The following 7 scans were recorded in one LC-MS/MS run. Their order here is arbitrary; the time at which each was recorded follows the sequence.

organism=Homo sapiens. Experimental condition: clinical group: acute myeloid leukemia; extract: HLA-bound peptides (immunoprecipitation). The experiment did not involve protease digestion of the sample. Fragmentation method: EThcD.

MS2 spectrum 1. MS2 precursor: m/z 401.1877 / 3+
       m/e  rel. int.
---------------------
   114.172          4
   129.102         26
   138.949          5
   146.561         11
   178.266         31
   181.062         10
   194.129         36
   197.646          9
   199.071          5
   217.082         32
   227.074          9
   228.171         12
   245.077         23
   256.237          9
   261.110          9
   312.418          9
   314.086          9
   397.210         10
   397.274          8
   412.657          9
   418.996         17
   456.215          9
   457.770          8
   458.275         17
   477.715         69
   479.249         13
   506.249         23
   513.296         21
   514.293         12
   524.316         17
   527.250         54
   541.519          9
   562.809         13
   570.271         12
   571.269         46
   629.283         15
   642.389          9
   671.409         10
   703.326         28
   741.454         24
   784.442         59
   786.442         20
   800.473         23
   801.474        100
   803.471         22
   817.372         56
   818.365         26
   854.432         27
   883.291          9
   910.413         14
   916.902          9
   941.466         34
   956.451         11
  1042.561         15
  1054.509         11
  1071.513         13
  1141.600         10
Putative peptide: DESKPENHVF - 99%
Fragment matches:
| m/z | ion |
|---|---|
| 217.082 | a2 |
| 245.077 | b2 |
| 477.715 | c8++ |
| 479.249 | y8++ |
| 527.250 | c9++ |
| 629.283 | z5 |
| 703.326 | c6 |
| 817.372 | c7 |
| 854.432 | z7 |
| 941.466 | z8 |
| 1071.513 | z9+H |
RT (min): 38.4

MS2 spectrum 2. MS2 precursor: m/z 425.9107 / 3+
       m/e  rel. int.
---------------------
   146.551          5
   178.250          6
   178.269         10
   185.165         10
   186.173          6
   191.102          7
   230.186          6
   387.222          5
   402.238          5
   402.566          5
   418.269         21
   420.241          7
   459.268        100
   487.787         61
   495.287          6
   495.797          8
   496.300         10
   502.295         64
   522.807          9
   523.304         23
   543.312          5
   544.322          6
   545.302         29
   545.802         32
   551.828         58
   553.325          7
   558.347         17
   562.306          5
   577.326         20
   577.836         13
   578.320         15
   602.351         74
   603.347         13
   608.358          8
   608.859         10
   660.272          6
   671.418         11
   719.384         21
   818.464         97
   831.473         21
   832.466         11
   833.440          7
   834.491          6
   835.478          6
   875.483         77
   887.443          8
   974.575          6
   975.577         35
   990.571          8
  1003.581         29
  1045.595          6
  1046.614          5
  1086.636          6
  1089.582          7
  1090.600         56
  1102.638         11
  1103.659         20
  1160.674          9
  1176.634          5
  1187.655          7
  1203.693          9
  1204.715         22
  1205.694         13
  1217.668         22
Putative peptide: GIDRYPRKVTA - 99%
Fragment matches:
| m/z | ion |
|---|---|
| 191.102 | y2 |
| 418.269 | y4 |
| 420.241 | precursor-NH3+++ |
| 459.268 | c4 |
| 487.787 | z8++ |
| 495.797 | y8++ |
| 502.295 | c8++ |
| 543.312 | b9++ |
| 545.302 | z9++ |
| 545.802 | z9++ isotope |
| 551.828 | c9++ |
| 558.347 | z5 |
| 602.351 | c10++ |
| 671.418 | y6 |
| 719.384 | c6 |
| 818.464 | z7 |
| 834.491 | y7 |
| 875.483 | c7 |
| 974.575 | z8 |
| 975.577 | z8+H |
| 990.571 | y8 |
| 1003.581 | c8 |
| 1089.582 | z9 |
| 1090.600 | z9+H |
| 1102.638 | c9 |
| 1203.693 | c10 |
RT (min): 30.9

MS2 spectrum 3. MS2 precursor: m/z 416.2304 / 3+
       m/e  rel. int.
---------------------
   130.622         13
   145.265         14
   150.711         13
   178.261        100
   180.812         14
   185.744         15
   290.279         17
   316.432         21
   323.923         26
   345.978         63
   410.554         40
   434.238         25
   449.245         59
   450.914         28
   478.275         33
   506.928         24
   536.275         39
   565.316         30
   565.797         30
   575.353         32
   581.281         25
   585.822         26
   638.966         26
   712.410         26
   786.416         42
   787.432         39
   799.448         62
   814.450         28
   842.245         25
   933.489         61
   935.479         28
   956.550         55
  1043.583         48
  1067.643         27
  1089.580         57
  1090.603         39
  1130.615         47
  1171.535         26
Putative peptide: TSSRSHIFRR - 99%
Fragment matches:
| m/z | ion |
|---|---|
| 410.554 | precursor-NH3+++ |
| 449.245 | c4 |
| 478.275 | z7++ |
| 536.275 | c5 |
| 565.316 | z9++ |
| 575.353 | z4 |
| 712.410 | z5 |
| 786.416 | c7 |
| 799.448 | z6 |
| 933.489 | c8 |
| 956.550 | z7+H |
| 1043.583 | z8+H |
| 1089.580 | c9 |
| 1130.615 | z9+H |
RT (min): 11.9

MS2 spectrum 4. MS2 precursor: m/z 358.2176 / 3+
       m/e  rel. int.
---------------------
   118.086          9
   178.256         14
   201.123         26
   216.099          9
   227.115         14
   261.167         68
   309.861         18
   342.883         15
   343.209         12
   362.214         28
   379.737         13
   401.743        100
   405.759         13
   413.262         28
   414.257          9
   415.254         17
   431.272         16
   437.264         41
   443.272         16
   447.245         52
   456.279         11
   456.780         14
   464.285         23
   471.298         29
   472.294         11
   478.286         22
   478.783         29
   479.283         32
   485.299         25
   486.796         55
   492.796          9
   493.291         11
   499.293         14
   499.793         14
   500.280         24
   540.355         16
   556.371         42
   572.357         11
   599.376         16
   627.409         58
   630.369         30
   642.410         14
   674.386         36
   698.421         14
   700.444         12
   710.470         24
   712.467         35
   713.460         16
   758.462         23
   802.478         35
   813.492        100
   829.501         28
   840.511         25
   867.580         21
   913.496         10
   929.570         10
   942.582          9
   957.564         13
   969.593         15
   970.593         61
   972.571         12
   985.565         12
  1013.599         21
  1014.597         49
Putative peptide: SRWARKAVV - 99%
Fragment matches:
| m/z | ion |
|---|---|
| 118.086 | y1 |
| 227.115 | b2-NH3 |
| 261.167 | c2 |
| 401.743 | c6++ |
| 415.254 | y7++ |
| 437.264 | c7++ |
| 447.245 | c3 |
| 478.286 | b8++ |
| 485.299 | z8++ |
| 486.796 | c8++ |
| 556.371 | z5 |
| 627.409 | z6 |
| 674.386 | c5 |
| 802.478 | c6 |
| 813.492 | z7 |
| 829.501 | y7 |
| 969.593 | z8 |
| 970.593 | z8+H |
| 972.571 | c8 |
RT (min): 28.3

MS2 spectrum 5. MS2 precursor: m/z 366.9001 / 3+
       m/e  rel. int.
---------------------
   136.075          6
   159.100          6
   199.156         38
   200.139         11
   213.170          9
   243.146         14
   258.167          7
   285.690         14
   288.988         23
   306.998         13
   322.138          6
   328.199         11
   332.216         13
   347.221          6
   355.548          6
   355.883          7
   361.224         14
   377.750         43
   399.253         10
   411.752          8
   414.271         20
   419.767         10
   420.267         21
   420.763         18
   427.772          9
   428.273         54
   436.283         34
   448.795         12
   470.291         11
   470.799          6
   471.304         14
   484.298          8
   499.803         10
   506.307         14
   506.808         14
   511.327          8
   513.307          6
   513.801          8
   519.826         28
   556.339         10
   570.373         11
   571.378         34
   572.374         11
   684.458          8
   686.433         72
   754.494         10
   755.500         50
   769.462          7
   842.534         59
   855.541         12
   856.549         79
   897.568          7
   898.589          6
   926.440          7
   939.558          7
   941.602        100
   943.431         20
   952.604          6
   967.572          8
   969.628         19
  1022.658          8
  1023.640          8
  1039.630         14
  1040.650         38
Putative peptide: NITAIRRVR - 99%
Fragment matches:
| m/z | ion |
|---|---|
| 159.100 | z1 |
| 200.139 | a2 |
| 258.167 | z2 |
| 285.690 | z4++ |
| 361.224 | precursor-NH3+++ |
| 377.750 | z6++ |
| 414.271 | z3 |
| 427.772 | y7-NH3++ |
| 428.273 | z7++ |
| 436.283 | y7++ |
| 471.304 | c8++ |
| 513.307 | b5 |
| 570.373 | z4 |
| 571.378 | z4+H |
| 686.433 | c6 |
| 754.494 | z6 |
| 755.500 | z6+H |
| 842.534 | c7 |
| 855.541 | z7 |
| 856.549 | z7+H |
| 941.602 | c8 |
| 969.628 | z8+H |
RT (min): 28.9

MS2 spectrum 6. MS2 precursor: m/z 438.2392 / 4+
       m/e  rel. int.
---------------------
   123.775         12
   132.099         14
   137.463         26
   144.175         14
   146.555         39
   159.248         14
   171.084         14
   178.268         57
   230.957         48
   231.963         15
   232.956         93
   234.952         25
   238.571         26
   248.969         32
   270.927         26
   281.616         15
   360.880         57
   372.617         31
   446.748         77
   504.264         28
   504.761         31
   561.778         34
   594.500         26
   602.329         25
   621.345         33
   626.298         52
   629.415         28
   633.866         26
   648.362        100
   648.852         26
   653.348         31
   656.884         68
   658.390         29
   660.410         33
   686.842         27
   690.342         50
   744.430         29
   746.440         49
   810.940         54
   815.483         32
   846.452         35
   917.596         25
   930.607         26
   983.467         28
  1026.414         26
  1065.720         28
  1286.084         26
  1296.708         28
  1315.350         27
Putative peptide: SSISRKSEDDEKLKK - 99%
Fragment matches:
| m/z | ion |
|---|---|
| 446.748 | c8++ |
| 504.264 | c9++ |
| 504.761 | c9++ isotope |
| 561.778 | c10++ |
| 602.329 | z10++ |
| 626.298 | c11++ |
| 629.415 | z5 |
| 690.342 | c12++ |
| 744.430 | z6 |
| 810.940 | c14++ |
RT (min): 10.3

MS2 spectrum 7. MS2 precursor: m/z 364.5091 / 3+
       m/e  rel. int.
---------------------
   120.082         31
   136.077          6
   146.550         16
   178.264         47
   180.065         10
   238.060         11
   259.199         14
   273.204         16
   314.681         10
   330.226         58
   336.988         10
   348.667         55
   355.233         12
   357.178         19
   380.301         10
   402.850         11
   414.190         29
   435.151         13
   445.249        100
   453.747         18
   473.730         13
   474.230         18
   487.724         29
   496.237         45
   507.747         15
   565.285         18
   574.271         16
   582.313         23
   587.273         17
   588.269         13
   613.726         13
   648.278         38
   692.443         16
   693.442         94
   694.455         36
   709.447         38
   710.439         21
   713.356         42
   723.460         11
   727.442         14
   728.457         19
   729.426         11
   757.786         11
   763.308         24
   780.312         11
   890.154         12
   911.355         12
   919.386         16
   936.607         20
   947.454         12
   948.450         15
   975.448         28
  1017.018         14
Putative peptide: RVGDHMMFV - 99%
Fragment matches:
| m/z | ion |
|---|---|
| 120.082 | immonium F |
| 273.204 | c2 |
| 330.226 | c3 |
| 348.667 | b6++ |
| 357.178 | c6++ |
| 414.190 | b7++ |
| 445.249 | c4 |
| 487.724 | b8++ |
| 496.237 | c8++ |
| 565.285 | b5 |
| 582.313 | c5 |
| 648.278 | z5 |
| 713.356 | c6 |
| 763.308 | z6 |
| 919.386 | z8 |
RT (min): 65.3